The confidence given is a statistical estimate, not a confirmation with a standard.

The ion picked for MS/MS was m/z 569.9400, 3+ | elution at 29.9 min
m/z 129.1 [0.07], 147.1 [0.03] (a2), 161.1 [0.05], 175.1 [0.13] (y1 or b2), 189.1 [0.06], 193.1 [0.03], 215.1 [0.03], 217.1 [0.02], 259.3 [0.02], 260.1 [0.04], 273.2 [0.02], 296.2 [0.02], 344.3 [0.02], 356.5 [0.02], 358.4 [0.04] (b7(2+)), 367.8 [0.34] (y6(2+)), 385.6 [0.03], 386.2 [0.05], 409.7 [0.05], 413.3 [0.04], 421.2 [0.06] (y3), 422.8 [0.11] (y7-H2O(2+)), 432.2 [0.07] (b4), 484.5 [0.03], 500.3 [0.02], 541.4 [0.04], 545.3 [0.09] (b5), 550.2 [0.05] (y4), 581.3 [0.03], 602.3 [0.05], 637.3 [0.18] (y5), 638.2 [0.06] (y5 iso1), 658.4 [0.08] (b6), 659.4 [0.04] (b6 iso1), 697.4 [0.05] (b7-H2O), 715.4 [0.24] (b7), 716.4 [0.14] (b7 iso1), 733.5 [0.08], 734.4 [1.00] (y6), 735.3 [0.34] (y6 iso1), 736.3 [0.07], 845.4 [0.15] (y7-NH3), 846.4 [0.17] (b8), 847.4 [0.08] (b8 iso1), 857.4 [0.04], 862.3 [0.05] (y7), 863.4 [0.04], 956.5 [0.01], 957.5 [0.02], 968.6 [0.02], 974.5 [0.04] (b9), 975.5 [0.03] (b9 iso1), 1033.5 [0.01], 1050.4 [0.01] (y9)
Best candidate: SSKEILGMQPSEMDR
Confidence in the match: very high, 99%
Mods: none
Molecular formula: C69H118N20O26S2
Mass error: +0.8 ppm
Matched intensity: 78%
Bonds covered: 9 of 14
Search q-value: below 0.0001
Precursor neutral mass: 1706.798 Da
Stretches of unproven order: S1-E4, M13-R15

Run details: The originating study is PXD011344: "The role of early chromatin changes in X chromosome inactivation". Species of origin: Mus musculus. Conditions of this sample: strain: TX1072 female embryonic stem cell line or derived clone; material: embryonic stem cell nuclear extract; extract: anti-FLAG immunoprecipitation, on-bead digest. The protein sample was treated with trypsin for digestion. Recorded with HCD fragmentation (instrument: Orbitrap Fusion). MS2 resolution: low (0.5 m/z tolerance).